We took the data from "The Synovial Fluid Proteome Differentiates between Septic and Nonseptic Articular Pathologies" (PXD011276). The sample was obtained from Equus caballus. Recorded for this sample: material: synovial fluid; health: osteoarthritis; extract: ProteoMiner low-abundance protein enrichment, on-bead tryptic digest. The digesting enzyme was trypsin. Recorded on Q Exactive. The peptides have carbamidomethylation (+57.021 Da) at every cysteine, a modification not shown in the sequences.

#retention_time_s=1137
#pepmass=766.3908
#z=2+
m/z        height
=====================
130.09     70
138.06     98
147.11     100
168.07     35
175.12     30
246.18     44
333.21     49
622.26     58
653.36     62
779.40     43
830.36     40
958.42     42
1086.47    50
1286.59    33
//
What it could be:
1) VRSDENEQQLSVK: 0.99
Molecular formula: C62H106N20O25; Calculated monoisotopic mass: 1530.7638 Da; Precursor mass error: +2.1 ppm; Matched intensity: 57%; Bonds covered: 6 of 12; Taxon: Equus caballus; Precursor neutral mass: 1530.767 Da
Matched peaks: 130.09: y1-NH3 | 147.11: y1 | 246.18: y2 | 333.21: y3 | 830.36: b7 | 958.42: b8 | 1086.47: b9 | 1286.59: b11